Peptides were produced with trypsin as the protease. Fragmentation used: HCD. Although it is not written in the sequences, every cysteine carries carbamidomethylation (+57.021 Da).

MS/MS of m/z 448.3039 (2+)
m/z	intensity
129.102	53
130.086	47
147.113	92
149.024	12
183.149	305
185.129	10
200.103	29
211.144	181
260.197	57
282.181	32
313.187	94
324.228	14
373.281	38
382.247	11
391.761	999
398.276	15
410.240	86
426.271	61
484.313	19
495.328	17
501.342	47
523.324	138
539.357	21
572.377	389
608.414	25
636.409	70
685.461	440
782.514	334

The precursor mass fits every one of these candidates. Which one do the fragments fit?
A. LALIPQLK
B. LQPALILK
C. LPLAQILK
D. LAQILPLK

C
b and y ions with a match: 6 for A, 8 for B, 12 for C and 9 for D.

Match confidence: 99%
Fragment matches: y1-H2O at 129.102, y1-NH3 at 130.086, y1 at 147.113, a2 at 183.149, int(LA) at 185.129, int(AQ) at 200.103, b2 at 211.144, y2 at 260.197, int(PLA) at 282.181, int(LAQ) at 313.187, b3 at 324.228, y3 at 373.281, y7^2 at 391.761, int(PLAQ) at 410.240, int(LAQI) at 426.271, y4-NH3 at 484.313, a5 at 495.328, y4 at 501.342, b5 at 523.324, y5 at 572.377, a6 at 608.414, b6 at 636.409, y6 at 685.461, y7 at 782.514